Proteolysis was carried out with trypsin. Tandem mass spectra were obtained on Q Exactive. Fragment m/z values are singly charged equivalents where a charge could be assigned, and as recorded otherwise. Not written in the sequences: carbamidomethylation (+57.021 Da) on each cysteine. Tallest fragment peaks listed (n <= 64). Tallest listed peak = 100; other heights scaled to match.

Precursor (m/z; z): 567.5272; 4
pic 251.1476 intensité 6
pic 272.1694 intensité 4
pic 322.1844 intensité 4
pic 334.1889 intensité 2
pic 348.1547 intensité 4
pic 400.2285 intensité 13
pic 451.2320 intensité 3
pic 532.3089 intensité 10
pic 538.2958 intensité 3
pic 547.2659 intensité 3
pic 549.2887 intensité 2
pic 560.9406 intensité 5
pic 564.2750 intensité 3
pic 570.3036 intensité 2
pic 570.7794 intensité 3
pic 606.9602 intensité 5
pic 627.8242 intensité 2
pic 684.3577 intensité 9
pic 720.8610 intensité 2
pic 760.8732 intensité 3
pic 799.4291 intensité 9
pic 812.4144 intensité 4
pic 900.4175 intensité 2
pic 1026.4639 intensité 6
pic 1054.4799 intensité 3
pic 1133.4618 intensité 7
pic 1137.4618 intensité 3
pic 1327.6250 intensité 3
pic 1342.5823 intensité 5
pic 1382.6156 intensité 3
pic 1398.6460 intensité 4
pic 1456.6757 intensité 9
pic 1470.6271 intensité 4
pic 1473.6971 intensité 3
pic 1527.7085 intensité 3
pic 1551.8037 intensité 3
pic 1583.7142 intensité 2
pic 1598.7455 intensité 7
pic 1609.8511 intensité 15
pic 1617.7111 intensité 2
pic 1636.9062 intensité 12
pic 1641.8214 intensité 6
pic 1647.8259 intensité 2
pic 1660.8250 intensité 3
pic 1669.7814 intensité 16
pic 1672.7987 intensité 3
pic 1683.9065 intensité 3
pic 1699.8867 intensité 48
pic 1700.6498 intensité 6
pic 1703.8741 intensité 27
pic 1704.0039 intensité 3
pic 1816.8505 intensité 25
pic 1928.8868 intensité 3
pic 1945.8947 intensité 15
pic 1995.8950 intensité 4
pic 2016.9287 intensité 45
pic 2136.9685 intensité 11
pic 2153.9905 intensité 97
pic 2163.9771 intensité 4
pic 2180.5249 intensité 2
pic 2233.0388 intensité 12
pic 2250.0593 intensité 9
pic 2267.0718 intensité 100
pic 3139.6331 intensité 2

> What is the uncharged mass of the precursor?
The calculation (m/z − 1.00728) × 4 returns 2266.080 Da.

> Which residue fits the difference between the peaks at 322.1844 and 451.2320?
They sit 129.0476 apart, and that matches glutamate (E) (residue mass 129.0426).

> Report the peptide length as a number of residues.
The peptide is 18 residues long.

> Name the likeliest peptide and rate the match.
* LHAEFAAERDWEQFHQPR - secure, 99%

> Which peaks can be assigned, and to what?
251.1476 is b2, 272.1694 is y2, 322.1844 is b3, 348.1547 is internal AEF, 400.2285 is y3, 451.2320 is b4, 564.2750 is y8^2, 570.7794 is b10^2, 684.3577 is y5, 812.4144 is y6, 900.4175 is y14-NH3^2, 1398.6460 is y10, 1527.7085 is y11, 1583.7142 is b13, 1598.7455 is y12, 1669.7814 is y13, 1816.8505 is y14, 1928.8868 is y15-NH3, 1945.8947 is y15, 1995.8950 is b16, 2016.9287 is y16, 2136.9685 is y17-NH3, 2153.9905 is y17, 2267.0718 is precursor

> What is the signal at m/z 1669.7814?
The peak at m/z 1669.7814 is the ion y13, which here means the last 13 residues (AAERDWEQFHQPR), charge 1+.